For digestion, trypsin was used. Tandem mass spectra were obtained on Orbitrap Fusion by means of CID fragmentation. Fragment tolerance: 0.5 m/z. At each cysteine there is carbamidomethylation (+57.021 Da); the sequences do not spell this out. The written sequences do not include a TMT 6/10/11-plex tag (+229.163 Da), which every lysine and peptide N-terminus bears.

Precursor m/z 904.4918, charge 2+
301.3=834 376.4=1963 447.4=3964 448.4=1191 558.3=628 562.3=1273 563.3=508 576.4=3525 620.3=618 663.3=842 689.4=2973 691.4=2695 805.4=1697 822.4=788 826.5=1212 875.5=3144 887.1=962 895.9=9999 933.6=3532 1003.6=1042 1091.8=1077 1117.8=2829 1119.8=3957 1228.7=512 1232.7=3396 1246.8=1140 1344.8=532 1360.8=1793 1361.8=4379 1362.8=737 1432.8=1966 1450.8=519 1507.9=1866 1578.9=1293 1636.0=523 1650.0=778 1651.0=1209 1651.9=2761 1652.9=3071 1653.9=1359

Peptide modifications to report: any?
The answer is no.

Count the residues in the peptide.
11 residues in total.

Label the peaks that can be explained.
895.9 parent-H2O^2+
1361.8 b9
447.4 y2
1119.8 b7
933.6 b6
576.4 y3
1232.7 b8
875.5 y5
689.4 y4
1117.8 y7
691.4 b4
1432.8 b10
376.4 y1
1507.9 y10
1360.8 y9
805.4 b5
562.3 b3
1246.8 y8
1003.6 y6
663.3 a4
301.3 b1
1362.8 b9 isotope
558.3 y3-H2O
1344.8 b9-NH3
1228.7 y8-H2O
563.3 b3 isotope

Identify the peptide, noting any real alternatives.
AFNENQWIEAK (99%)

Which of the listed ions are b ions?
b1, b3, b4, b5, b6, b7, b8, b9 and b10.

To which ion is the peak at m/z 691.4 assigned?
That's b4 at m/z 691.4, in other words the first 4 residues (AFNE), charge 1+.

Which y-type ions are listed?
y1, y2, y3, y4, y5, y6, y7, y8, y9 and y10.

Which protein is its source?
NAD+ synthase (PAPYR_668, A0ABQ8UYM3), residues 21 to 31.